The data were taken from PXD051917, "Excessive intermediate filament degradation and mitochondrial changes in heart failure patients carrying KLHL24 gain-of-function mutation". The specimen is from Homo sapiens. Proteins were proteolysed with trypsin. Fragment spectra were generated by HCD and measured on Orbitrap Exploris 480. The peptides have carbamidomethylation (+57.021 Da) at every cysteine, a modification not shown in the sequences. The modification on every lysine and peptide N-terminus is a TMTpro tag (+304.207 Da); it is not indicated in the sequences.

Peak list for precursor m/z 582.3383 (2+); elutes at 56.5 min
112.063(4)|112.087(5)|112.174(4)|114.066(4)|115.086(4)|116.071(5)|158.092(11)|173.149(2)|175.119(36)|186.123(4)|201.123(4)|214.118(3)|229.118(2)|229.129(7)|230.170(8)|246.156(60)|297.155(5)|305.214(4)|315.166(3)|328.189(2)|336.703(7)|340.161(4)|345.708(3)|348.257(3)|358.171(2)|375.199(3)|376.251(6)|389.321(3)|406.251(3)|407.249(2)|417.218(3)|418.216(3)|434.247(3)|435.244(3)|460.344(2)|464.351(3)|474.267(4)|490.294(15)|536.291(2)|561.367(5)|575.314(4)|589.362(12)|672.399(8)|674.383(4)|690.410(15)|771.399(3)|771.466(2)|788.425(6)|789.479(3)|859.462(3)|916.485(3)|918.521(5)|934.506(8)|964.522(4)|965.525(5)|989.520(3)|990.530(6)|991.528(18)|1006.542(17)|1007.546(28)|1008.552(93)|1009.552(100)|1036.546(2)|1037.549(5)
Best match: ANVTVEAR - 99%
Formula: C43[13C]7H87N13[15N]2O16; Calculated mass: 1162.6631 Da; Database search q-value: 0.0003; Protein: Titin (TTN, Q8WZ42); Position in protein: 12669-12676; Order not shown by the fragments: none
Fragment assignments: {"imm(R-NH3)": 112.087, "y1-NH3": 158.092, "y1": 175.119, "y2-NH3": 229.129, "y2": 246.156, "internal NVT-H2O": 297.155, "intact tag": 305.214, "internal NVT": 315.166, "a1": 348.257, "y3-NH3": 358.171, "y3": 375.199, "b1": 376.251, "y4": 474.267, "b2": 490.294, "a3": 561.367, "y5": 575.314, "b3": 589.362, "b4-H2O": 672.399, "y6": 674.383, "b4": 690.410, "y7-NH3": 771.399, "b5-H2O": 771.466, "y7": 788.425, "b5": 789.479, "b6": 918.521}